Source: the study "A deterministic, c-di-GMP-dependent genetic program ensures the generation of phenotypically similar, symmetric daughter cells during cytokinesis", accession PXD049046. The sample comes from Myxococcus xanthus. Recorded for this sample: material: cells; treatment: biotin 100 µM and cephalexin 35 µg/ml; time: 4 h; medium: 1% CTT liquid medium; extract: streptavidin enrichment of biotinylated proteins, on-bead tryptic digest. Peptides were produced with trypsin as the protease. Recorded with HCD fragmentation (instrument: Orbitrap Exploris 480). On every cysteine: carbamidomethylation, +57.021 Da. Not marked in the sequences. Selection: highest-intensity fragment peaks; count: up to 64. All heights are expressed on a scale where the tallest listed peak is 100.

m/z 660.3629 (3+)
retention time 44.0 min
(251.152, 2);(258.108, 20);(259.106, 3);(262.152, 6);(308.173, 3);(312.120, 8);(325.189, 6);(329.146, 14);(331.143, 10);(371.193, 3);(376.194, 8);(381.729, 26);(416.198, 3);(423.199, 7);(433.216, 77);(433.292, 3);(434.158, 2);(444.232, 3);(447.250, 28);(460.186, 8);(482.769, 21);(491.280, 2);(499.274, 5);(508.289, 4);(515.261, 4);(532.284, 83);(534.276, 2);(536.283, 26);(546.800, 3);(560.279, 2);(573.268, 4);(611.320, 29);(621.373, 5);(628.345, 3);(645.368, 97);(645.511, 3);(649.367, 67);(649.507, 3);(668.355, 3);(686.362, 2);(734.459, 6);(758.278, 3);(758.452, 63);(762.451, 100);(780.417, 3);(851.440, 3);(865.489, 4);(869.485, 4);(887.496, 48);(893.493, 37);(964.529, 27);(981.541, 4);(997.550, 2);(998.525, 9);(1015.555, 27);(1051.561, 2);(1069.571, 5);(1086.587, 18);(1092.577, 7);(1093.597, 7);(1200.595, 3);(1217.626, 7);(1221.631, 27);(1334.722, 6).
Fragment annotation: 258.108 internal QE | 259.106 internal GNS | 262.152 y2 | 308.173 b3 | 325.189 b6(2+) | 329.146 internal AQE | 331.143 internal MAQ | 371.193 internal QEI | 376.194 y3 | 381.729 b7(2+) | 423.199 b4 | 433.216 y4 | 447.250 b8(2+) | 460.186 internal MAQE | 482.769 b9(2+) | 499.274 y9-H2O(2+) | 508.289 a5 | 515.261 y5-NH3 | 532.284 y5 | 536.283 b5 | 546.800 b10(2+) | 611.320 b11(2+) | 621.373 a6 | 628.345 y6-NH3 | 645.368 y6 | 649.367 b6 | 734.459 a7 | 758.452 y7 | 762.451 b7 | 869.485 y8-H2O | 887.496 y8 | 893.493 b8 | 964.529 b9 | 997.550 y9-H2O | 998.525 y9-NH3 | 1015.555 y9 | 1069.571 y10-NH3 | 1086.587 y10 | 1200.595 y11-NH3 | 1217.626 y11 | 1221.631 b11 | 1334.722 b12
Sequence: HAVDILLMAQEIIVGNSR 99%
Precursor mass error: -0.1 ppm | Cleavages seen: 14 of 17 | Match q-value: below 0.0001 | Precursor neutral mass: 1978.067 Da